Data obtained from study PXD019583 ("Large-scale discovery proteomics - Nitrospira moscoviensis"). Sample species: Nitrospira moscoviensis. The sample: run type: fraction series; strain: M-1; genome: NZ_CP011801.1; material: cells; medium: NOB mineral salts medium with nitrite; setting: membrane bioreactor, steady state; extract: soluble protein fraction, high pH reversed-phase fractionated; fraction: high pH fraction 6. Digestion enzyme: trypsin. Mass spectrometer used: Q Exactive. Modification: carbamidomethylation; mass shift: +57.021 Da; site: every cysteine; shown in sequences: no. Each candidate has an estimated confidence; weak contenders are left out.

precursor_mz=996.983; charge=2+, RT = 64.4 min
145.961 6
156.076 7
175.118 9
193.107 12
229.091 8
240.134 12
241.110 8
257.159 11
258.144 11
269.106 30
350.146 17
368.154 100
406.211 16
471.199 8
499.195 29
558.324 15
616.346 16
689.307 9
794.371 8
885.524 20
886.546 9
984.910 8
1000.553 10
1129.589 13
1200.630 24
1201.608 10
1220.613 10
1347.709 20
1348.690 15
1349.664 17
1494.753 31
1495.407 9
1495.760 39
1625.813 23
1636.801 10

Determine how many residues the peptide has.
Peptide length = 16 residues.

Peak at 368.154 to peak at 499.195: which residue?
The observed gap, 131.041, agrees with the residue mass of methionine (M), 131.040.

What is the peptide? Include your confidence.
TEHMFFAEDRIPIMQK
P(correct): 99%

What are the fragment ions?
| m/z | ion |
|---|---|
| 406.211 | y3 |
| 616.346 | y5 |
| 885.524 | y7 |
| 1000.553 | y8 |
| 1129.589 | y9 |
| 1200.630 | y10 |
| 1347.709 | y11 |
| 1494.753 | y12 |
| 1625.813 | y13 |
| 368.154 | b3 |
| 499.195 | b4 |
| 689.307 | b11²⁺ |
| 794.371 | b13²⁺ |
| 257.159 | y2-H2O |
| 258.144 | y2-NH3 |
| 350.146 | b3-H2O |
| 471.199 | a4 |
| 241.110 | internal HM-CO |
| 269.106 | internal HM |
| 1495.760 | y12 iso1 |

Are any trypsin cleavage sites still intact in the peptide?
Yes, 1: after R10.